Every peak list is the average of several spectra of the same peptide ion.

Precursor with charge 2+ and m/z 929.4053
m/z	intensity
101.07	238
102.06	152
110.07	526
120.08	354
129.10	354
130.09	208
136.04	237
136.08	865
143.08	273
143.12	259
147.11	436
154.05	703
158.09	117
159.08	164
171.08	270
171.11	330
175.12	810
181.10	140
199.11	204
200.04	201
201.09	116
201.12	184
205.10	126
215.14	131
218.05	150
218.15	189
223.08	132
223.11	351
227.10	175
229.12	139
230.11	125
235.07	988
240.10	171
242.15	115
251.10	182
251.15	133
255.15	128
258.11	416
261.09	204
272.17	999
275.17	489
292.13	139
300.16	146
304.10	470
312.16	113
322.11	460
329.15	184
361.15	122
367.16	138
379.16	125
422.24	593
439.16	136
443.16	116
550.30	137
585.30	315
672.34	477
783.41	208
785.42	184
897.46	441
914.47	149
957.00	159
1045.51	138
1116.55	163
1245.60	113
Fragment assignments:
  147.11 y1
  218.15 y2
  275.17 y3
  422.24 y4
  585.30 y5
  672.34 y6
  785.42 y7
  914.47 y8
  1045.51 y9
  1116.55 y10
  1245.60 y11
  235.07 b2
  322.11 b3
  129.10 y1-H2O
  130.09 y1-NH3
  201.12 y2-NH3
  171.08 b2-CH4SO
  258.11 b3-CH4SO
  304.10 b3-H2O
  201.09 internal EA
  205.10 internal FG
  223.11 internal SY-CO
  251.10 internal SY
  261.09 internal ME
  292.13 internal YQ
  329.15 internal QEA
  361.15 internal SYQ-H2O
  379.16 internal SYQ
  101.07 immonium Q
  102.06 immonium E
  120.08 immonium F
  136.08 immonium Y
Call: SM[Oxidation]SYQEAMELSYFGAK [confident, 99%]
Molecular formula: C81H120N18O28S2
Theoretical neutral mass: 1856.7961 Da
Explained intensity: 55%
Backbone bonds with an ion: 13 of 15
Source protein: Bifunctional aspartokinase/homoserine dehydrogenase 1 (thrA, P00561)
Location: 248-263
Organism: Escherichia coli
Residues the ladder does not order: S1-M2, Y4-Q5

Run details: The sample derives from Escherichia coli. The data were collected using HCD fragmentation.